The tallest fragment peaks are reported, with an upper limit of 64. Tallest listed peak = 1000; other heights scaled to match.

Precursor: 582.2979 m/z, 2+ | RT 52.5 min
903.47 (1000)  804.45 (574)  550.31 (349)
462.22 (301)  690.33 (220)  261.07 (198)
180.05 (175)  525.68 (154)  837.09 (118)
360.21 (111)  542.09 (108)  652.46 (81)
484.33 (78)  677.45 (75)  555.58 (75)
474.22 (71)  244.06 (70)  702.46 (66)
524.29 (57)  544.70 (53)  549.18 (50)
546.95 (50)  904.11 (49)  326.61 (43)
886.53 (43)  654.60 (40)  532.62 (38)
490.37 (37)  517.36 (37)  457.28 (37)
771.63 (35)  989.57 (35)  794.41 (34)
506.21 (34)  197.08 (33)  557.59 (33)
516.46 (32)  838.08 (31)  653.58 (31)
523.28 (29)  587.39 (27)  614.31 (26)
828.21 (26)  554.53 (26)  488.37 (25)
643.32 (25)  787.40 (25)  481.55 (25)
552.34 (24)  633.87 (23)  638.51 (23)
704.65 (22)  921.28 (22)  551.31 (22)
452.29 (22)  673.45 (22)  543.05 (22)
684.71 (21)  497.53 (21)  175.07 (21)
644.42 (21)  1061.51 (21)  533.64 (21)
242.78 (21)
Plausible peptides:
1. LM(ox)VNLDC(pam)IR	moderate
Precursor neutral mass: 1162.581 Da
Fragment ions: 175.07 -> y1, 261.07 -> b2, 360.21 -> b3, 457.28 -> b4-NH3, 462.22 -> y3, 474.22 -> b4, 525.68 -> y8(2+), 587.39 -> b5, 690.33 -> y5, 702.46 -> b6, 787.40 -> y6-NH3, 804.45 -> y6, 886.53 -> y7-NH3, 903.47 -> y7, 989.57 -> b8

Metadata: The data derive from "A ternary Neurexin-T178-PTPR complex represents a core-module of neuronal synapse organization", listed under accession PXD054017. Organisms in this study: Mus musculus and Rattus norvegicus. Sample conditions: material: brain membrane fraction; treatment: affinity purification with anti-NRX3; method: Orbitrap Elite, CID top10. Proteolysis: trypsin. Fragmented by CID. Fragment tolerance: 0.5 m/z.